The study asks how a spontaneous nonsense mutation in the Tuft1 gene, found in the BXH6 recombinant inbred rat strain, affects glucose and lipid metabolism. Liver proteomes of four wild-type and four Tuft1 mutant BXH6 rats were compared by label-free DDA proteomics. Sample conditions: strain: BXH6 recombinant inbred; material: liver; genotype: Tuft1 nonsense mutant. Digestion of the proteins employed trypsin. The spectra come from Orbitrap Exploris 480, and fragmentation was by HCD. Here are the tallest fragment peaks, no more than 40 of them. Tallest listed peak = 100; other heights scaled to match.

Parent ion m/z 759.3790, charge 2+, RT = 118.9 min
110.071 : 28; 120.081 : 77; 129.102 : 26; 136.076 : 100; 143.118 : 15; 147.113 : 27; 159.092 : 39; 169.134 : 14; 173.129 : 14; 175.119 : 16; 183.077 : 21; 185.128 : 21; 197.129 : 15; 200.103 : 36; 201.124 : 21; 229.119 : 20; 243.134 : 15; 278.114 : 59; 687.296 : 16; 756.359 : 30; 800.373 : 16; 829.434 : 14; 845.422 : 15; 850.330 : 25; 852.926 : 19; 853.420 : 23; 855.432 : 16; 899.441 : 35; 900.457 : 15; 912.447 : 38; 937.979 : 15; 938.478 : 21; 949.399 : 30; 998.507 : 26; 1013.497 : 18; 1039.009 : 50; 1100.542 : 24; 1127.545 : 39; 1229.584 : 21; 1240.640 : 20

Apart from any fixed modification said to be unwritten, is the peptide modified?
Yes, namely methylthio (MMTS) blocking on C7.

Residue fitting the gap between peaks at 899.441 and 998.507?
Spacing 99.066 -> valine (V), residue mass 99.068.

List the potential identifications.
1) YNIEVVC[Methylthio]EYIVK (almost certain, 99%)

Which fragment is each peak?
129.10: y1-H2O
136.08: Y immonium
147.11: y1
278.11: b2
800.37: y6
899.44: y7
998.51: y8
1127.55: y9
1240.64: y10